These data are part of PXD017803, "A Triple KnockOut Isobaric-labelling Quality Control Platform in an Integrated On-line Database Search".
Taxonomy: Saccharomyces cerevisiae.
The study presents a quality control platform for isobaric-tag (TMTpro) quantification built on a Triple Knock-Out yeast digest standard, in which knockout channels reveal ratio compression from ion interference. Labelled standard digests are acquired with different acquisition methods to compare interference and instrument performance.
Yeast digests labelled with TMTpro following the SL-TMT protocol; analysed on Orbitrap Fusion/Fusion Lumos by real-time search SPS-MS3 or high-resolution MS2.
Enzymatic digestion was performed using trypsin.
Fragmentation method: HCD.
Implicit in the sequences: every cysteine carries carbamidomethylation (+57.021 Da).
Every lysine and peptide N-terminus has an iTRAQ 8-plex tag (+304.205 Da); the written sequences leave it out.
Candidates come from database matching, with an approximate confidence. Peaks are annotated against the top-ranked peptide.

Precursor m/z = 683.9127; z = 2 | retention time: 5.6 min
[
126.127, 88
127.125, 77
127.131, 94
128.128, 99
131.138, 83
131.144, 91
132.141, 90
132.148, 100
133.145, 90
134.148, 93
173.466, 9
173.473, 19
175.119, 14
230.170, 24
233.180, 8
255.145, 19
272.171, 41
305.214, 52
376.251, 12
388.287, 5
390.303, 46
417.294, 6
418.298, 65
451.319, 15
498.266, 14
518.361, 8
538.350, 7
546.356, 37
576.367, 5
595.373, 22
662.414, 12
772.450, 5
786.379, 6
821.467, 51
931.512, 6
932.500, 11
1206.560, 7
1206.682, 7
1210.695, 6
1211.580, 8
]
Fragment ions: 305.214 -> tag ion, 390.303 -> a1, 418.298 -> b1, 451.319 -> y1, 518.361 -> a2, 538.350 -> y2, 546.356 -> b2, 595.373 -> y3, 772.450 -> b4, 821.467 -> y5, 931.512 -> y6-H2O, 932.500 -> y6-NH3
Assignment: IQPEGSK
Estimated confidence: 0.99
Theoretical neutral mass: 1365.8077 Da; Error: +2.3 ppm; Share of listed intensity explained: 22%; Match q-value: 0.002; Protein's organism: Saccharomyces cerevisiae; Neutral mass: 1365.811 Da; Order not fixed by the main ion series: P3-E4